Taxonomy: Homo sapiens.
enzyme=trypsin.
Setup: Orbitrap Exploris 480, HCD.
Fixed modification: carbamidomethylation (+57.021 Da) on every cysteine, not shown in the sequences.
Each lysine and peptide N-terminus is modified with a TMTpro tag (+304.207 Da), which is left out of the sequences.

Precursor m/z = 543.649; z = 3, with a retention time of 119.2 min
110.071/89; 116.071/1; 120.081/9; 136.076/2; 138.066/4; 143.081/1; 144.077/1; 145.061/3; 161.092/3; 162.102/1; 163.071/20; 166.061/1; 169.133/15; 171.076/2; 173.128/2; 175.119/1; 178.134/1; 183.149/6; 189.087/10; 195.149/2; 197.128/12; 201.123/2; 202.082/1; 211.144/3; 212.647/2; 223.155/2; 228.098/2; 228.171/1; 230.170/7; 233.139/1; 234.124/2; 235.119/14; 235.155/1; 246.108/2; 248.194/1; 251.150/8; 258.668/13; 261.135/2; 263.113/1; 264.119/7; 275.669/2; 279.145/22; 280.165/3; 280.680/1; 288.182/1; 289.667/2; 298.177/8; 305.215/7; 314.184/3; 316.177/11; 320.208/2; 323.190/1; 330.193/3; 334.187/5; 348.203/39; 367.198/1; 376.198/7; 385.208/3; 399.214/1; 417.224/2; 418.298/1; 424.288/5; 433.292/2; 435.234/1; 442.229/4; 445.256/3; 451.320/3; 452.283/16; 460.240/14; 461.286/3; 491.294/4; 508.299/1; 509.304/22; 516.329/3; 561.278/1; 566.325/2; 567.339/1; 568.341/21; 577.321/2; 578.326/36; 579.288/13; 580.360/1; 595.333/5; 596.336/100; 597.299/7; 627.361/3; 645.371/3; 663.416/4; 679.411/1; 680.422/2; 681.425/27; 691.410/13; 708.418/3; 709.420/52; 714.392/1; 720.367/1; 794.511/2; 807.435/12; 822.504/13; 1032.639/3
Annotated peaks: imm(H) = 110.071 | imm(F) = 120.081 | y2-H2O = 145.061 | int. TS-CO = 161.092 | y2 = 163.071 | int. PV-CO = 169.133 | int. TS-H2O = 171.076 | int. SL-CO = 173.128 | int. LP-CO = 183.149 | int. TS = 189.087 | int. PV = 197.128 | int. SL = 201.123 | int. LP = 211.144 | int. IH-CO = 223.155 | int. HP = 235.119 | y3-H2O = 246.108 | int. IH = 251.150 | y3 = 264.119 | int. PVT-H2O = 280.165 | int. PVT = 298.177 | cleaved tag = 305.215 | int. HPV = 334.187 | int. PIH = 348.203 | int. PVTS = 385.208 | a1 = 424.288 | int. HPVT = 435.234 | y5-H2O = 442.229 | int. PIHP = 445.256 | b1 = 452.283 | y5 = 460.240 | int. LPIH = 461.286 | b2-H2O = 491.294 | y10-H2O(2+) = 508.299 | b2 = 509.304 | a3 = 568.341 | b3-H2O = 578.326 | y6-H2O = 579.288 | b3 = 596.336 | y6 = 597.299 | int. PIHPVT = 645.371 | a4 = 681.425 | b4-H2O = 691.410 | b4 = 709.420 | a5 = 794.511 | y8 = 807.435 | b5 = 822.504 | b7 = 1032.639
Ranked matches: {"FGSLLPIHPVTSG": "99%"}
Monoisotopic mass: 1627.9258 Da | Share of listed intensity explained: 81% | Cleavages seen: 9 of 12 | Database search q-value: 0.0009 | Protein match: Serine/threonine-protein phosphatase 2A activator (PTPA, Q15257) | Organism: Homo sapiens | Order not shown by the fragments: P6-I7, P9-V10, S12-G13